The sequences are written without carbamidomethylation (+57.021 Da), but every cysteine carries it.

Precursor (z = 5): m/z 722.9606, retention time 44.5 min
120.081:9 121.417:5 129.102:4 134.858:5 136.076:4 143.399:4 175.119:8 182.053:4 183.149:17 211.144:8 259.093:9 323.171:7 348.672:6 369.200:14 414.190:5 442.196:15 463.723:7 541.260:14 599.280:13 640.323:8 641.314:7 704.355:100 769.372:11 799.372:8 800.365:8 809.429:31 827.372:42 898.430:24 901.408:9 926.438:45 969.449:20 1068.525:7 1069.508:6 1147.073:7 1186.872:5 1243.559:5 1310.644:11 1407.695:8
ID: ERPESPMVPSEQVVEEAVPLPPQALTTSQDGHR, strong, 90%
PTMs: none; Molecular formula: C154H248N44O54S; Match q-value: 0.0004; From protein: FK506-binding protein 15 (FKBP15, Q5T1M5); Residues: 975-1007; Observed mass: 3609.767 Da; Order not shown by the fragments: E1-S5, P9-V18, P19-L20, P22-L25, T27-D30, G31-H32
Peak identities: {"175.119": "y1", "369.200": "y3", "800.365": "y7", "901.408": "y8", "1310.644": "y12", "1407.695": "y13", "704.355": "y13(2+)", "809.429": "y15(2+)", "599.280": "b5", "348.672": "b6(2+)", "827.372": "b7", "414.190": "b7(2+)", "926.438": "b8", "463.723": "b8(2+)", "799.372": "a7", "183.149": "int(PL-28)", "211.144": "int(PL)", "259.093": "int(EE)", "323.171": "int(PPQ)", "442.196": "int(PSEQ)", "541.260": "int(PSEQV)"}

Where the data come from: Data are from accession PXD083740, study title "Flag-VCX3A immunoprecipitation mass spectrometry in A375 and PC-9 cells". Organism(s): Homo sapiens. The protease here was trypsin. Fragmentation: HCD; instrument: Q Exactive HF.